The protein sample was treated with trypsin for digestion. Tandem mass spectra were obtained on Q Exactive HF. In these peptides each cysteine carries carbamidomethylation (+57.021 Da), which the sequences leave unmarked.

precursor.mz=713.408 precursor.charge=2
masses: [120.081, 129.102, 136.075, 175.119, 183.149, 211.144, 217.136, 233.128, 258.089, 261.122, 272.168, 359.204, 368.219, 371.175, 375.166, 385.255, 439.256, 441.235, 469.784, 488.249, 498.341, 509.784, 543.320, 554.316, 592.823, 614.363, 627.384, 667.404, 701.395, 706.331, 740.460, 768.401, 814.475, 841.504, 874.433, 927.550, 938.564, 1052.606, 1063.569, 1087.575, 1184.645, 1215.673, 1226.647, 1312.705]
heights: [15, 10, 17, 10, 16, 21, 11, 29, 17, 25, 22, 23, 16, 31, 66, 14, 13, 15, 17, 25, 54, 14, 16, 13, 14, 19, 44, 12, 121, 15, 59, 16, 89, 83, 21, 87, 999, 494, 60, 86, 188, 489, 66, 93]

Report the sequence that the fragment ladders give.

At charge 2+, a precursor m/z of 713.408 gives a neutral mass of 1424.801 Da.

y ladder, starting at 19.018 for water plus a proton, read from the C-terminus:
y1 175.119: +156.101 = R
y2 272.168: +97.049 = P
y3 385.255: +113.087 = L/I
y4 498.341: +113.086 = L/I
y5 627.384: +129.043 = E
y6 740.460: +113.076 = L/I
y7 841.504: +101.044 = T
y8 938.564: +97.060 = P
y9 1052.606: +114.042 = N
y10 1215.673: +163.067 = Y
From the last y ion to the intact peptide (MH+): 210.14 = maybe L/I + P; order not shown

From a start of one proton (1.007), the b ions read from the N-terminal end:
b2 211.144: +210.137 = maybe L/I + P; order not shown
b4 488.249: +277.105 = maybe N + Y; order not shown

Reading, N- to C-terminus: <210.137>YNPTLELLPR (unresolved stretches are given as masses). L = Leu or Ile.

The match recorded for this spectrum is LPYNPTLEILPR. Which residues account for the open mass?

The gap of 210.137 is LP, calculated 210.137.
The whole peptide comes to 1424.803 Da, against 1424.801 measured.

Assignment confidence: 99%
Labelled peaks: 136.075 (imm Y), 175.119 (y1), 183.149 (a2), 211.144 (b2), 233.128 (PY-CO internal), 261.122 (PY internal), 272.168 (y2), 375.166 (PYN internal), 385.255 (y3), 441.235 (PTLE internal), 469.784 (y8^2+), 488.249 (b4), 498.341 (y4), 554.316 (PTLEI internal), 627.384 (y5), 667.404 (PTLEIL internal), 740.460 (y6), 841.504 (y7), 938.564 (y8), 1052.606 (y9), 1215.673 (y10), 1312.705 (y11)